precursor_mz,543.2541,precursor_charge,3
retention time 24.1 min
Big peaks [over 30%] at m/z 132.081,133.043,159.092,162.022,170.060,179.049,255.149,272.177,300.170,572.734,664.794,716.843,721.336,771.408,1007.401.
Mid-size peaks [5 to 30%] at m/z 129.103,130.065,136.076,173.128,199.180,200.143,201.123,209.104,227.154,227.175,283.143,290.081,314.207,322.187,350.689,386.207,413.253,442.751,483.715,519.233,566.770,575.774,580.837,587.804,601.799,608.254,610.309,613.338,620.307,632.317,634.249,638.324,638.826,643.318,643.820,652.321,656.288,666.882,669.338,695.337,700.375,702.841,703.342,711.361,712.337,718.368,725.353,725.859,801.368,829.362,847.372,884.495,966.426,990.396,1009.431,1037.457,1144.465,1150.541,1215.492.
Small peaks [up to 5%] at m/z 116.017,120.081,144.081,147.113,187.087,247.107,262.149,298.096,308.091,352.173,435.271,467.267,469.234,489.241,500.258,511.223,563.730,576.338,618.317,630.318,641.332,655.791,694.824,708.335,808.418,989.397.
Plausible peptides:
1. WLLAHC(cam)GRPQTEC(cam)	almost certain, 99%
Formula: C69H106N22O20S2 | Calculated mass: 1626.7395 Da | Error: +0.6 ppm | Matched intensity: 51%
What each peak is: 179.049: y1, 308.091: y2, 634.249: y5, 847.372: y7, 1007.401: y8, 1144.465: y9, 572.734: y9++, 1215.492: y10, 608.254: y10++, 664.794: y11++, 721.336: y12++, 300.170: b2, 413.253: b3, 610.309: b10++, 725.353: b12++, 290.081: y2-H2O, 829.362: y7-H2O, 989.397: y8-H2O, 563.730: y9-H2O++, 655.791: y11-H2O++, 712.337: y12-H2O++, 489.241: b8-NH3++, 601.799: b10-NH3++, 652.321: b11-NH3++, 716.843: b12-NH3++, 272.177: a2, 199.180: int. LL-CO, 209.104: int. AH, 227.175: int. LL, 298.096: int. HC(cam), 322.187: int. LAH, 435.271: int. LLAH, 133.043: immonium C(cam), 159.092: immonium W, 725.859: b12++ isotope

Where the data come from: The sample was prepared from Homo sapiens. Experimental condition: run type: fraction series; strain: Hep3B; material: cells; health: hepatocellular carcinoma; method: Q Exactive, data-dependent LC-MS/MS; fraction: fraction 14. Precursors were fragmented using HCD.